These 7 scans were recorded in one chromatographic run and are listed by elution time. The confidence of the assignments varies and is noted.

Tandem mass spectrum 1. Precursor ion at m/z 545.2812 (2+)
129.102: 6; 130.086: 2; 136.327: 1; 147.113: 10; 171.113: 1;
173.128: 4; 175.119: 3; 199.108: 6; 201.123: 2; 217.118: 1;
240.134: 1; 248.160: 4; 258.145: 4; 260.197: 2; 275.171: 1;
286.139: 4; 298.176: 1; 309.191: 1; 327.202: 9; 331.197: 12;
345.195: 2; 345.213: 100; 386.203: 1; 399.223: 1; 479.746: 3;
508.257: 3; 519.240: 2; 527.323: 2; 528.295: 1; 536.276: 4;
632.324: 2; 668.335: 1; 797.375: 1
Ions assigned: 129.102 y1-H2O, 130.086 y1-NH3, 147.113 y1, 258.145 y2-NH3, 275.171 y2, 386.203 y3-H2O, 519.240 y4, 536.276 parent-H2O^2, 632.324 y5, 668.335 b5-H2O, 797.375 b6-H2O
Best candidate: QSK[GG]LDEQK
Certainty: probable

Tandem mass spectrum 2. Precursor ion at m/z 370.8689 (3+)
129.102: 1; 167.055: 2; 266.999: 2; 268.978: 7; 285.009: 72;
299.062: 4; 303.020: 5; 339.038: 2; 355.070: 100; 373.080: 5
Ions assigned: 129.102 y1-H2O
Best candidate: RHLEEAVEK
Certainty: uncertain

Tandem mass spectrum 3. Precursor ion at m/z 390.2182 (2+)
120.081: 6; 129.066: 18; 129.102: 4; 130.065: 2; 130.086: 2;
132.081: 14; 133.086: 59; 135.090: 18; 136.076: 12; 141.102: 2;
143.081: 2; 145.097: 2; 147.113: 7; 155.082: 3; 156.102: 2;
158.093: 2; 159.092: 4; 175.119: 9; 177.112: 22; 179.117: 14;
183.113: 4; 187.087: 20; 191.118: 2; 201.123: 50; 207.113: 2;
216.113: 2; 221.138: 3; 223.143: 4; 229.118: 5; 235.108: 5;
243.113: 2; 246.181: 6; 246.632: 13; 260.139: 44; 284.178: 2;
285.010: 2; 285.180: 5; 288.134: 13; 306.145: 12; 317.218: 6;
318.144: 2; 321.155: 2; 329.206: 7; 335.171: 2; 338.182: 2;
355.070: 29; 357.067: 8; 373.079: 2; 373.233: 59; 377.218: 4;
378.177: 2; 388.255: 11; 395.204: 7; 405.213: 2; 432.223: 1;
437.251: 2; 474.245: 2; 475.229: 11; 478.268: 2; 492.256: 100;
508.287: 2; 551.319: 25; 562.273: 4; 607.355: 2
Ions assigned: 129.102 y1-H2O, 130.086 y1-NH3, 136.076 immonium Y, 147.113 y1, 201.123 a2, 229.118 b2, 246.181 y2, 317.218 y3, 388.255 y4, 551.319 y5
Best candidate: DLYAAVK
Certainty: secure

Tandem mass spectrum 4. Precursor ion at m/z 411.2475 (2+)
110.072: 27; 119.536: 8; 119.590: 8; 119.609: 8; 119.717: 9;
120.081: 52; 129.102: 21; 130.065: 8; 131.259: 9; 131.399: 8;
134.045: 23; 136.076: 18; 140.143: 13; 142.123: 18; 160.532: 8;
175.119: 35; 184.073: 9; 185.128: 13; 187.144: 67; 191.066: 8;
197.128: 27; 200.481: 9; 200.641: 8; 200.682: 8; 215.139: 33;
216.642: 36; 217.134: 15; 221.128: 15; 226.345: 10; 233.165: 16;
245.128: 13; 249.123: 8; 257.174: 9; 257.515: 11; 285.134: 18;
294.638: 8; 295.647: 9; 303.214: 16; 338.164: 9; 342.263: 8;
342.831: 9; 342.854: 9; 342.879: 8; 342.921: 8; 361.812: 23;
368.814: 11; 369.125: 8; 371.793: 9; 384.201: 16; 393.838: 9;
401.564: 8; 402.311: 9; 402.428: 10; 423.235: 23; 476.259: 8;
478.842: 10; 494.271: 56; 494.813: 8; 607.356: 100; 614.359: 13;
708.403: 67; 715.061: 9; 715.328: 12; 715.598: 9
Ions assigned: 120.081 immonium F, 175.119 y1, 185.128 int(LA), 187.144 a2, 197.128 b2-H2O, 215.139 b2, 221.128 int(TF-CO), 249.123 int(TF), 423.235 y3, 476.259 y4-H2O, 494.271 y4, 607.356 y5, 708.403 y6
Best candidate: ITLATFR
Certainty: secure

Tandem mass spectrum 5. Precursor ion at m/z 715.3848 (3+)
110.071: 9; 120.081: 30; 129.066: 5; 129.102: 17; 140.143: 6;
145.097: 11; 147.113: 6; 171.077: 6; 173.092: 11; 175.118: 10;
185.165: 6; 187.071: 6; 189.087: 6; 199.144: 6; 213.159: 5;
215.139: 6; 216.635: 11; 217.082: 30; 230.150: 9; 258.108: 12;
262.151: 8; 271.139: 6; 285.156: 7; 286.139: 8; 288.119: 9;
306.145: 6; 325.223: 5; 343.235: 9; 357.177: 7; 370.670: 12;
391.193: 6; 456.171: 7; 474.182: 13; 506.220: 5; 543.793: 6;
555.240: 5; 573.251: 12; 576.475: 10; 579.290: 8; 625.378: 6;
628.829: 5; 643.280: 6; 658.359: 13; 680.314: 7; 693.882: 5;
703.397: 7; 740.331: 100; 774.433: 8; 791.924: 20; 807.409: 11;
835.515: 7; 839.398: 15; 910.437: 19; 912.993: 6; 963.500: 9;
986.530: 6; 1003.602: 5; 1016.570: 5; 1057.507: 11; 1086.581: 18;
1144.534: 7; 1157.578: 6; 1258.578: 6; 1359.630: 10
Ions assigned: 110.071 immonium H, 120.081 immonium F, 145.097 a2, 173.092 b2, 175.118 y1, 579.290 y13^2, 628.829 y14^2, 791.924 y18^2, 807.409 y9, 912.993 y19^2, 963.500 y11, 986.530 y20^2, 1157.578 y13
Best candidate: TAFK[GG]GVGLVGHGVGSVGGFAGR
Certainty: probable
Further peaks fit a co-eluting peptide: TDAGEVVITNSFAVPHDESR (3+), giving 217.082 b2, 262.151 y2, 288.119 b3, 391.193 y3, 474.182 b5, 506.220 y4, 573.251 b6, 643.280 y5, 740.331 y6, 839.398 y7, 910.437 y8, 1057.507 y9, 1144.534 y10, 1258.578 y11, 1359.630 y12

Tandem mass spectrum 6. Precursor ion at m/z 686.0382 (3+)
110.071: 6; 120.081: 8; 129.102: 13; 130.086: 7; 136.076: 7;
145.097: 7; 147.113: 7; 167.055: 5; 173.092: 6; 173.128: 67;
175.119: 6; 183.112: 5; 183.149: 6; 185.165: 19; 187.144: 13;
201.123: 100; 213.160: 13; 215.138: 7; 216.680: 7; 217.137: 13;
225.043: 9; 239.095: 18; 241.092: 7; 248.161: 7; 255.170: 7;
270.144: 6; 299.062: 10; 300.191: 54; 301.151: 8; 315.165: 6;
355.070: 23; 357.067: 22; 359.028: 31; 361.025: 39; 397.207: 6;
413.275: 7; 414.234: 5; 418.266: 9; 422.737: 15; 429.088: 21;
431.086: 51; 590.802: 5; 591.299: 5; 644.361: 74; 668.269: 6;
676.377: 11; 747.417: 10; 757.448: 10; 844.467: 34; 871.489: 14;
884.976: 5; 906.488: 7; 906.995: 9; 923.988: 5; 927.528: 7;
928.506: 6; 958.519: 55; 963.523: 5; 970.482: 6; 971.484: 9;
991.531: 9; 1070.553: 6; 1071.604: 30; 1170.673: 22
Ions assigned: 110.071 immonium H, 120.081 immonium F, 173.128 a2, 175.119 y1, 183.112 b2-H2O, 201.123 b2, 270.144 b3-H2O, 422.737 y8^2, 676.377 y6, 747.417 y7, 844.467 y8, 884.976 y15^2, 991.531 y9
Best candidate: LSSPTK[GG]HSIFPAGPSFIR
Certainty: probable
Further peaks fit a co-eluting peptide: TVVISNIPEGLTK (2+), giving 147.113 y1, 248.161 y2, 300.191 b3, 413.275 b4, 418.266 y4, 644.361 y6, 757.448 y7, 871.489 y8, 958.519 y9, 1071.604 y10, 1170.673 y11

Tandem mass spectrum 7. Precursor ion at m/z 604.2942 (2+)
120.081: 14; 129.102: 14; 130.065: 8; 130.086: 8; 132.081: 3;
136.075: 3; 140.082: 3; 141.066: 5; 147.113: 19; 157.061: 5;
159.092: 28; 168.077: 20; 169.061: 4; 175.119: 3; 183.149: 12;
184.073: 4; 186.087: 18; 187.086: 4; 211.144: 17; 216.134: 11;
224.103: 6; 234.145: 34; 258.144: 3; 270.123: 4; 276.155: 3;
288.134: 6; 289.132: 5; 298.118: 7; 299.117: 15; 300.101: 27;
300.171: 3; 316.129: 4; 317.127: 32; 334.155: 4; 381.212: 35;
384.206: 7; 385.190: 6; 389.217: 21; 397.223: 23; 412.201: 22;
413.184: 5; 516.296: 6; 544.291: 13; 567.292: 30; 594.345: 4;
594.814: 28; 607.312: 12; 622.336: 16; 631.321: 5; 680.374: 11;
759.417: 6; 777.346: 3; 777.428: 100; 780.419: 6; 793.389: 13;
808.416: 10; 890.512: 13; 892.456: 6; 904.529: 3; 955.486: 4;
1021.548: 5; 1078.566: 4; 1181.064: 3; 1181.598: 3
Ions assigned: 129.102 y1-H2O, 130.086 y1-NH3, 147.113 y1, 159.092 immonium W, 258.144 y2-H2O, 276.155 y2, 288.134 a2, 298.118 b2-H2O, 316.129 b2, 607.312 y5, 793.389 y6, 892.456 y7
Best candidate: EWVWSMLEK
Certainty: probable
Further peaks fit a co-eluting peptide: QGMLPLWFSK (2+), giving 186.087 b2, 234.145 y2, 317.127 b3, 381.212 y3, 567.292 y4, 680.374 y5, 777.428 y6, 890.512 y7, 1021.548 y8

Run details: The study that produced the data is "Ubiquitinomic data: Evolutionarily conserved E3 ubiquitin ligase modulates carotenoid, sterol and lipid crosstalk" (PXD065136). The biological source of the sample is Phaffia rhodozyma. Digestion was done with trypsin. Fragmentation: HCD; instrument: Q Exactive HF-X.